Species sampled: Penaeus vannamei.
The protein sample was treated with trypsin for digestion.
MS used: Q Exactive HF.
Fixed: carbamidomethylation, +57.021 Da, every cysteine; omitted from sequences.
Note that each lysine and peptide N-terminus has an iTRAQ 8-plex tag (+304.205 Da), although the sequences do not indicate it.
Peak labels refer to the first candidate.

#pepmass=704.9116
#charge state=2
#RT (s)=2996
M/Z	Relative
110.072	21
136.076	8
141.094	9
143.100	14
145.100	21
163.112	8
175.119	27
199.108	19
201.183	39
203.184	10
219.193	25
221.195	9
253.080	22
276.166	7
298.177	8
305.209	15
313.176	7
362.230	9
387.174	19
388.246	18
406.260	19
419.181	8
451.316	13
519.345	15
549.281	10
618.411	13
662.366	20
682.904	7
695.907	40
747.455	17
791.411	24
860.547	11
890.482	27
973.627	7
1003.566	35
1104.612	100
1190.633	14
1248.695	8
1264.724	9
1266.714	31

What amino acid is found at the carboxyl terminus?
That is arginine (R).

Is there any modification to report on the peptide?
No, none.

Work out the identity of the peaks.
175.119 y(1) +R
276.166 y(2) +T
549.281 y(4) +LC
662.366 y(5) +I
791.411 y(6) +E
890.482 y(7) +V
1003.566 y(8) +L
406.260 b(1) +T
519.345 b(2) +L
618.411 b(3) +V
747.455 b(4) +E
860.547 b(5) +I
973.627 b(6) +L
695.907 precursor-18^2

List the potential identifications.
TLVEILCTR [99%]

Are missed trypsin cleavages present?
The peptide contains none.

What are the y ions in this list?
y1, y2, y4, y5, y6, y7 and y8.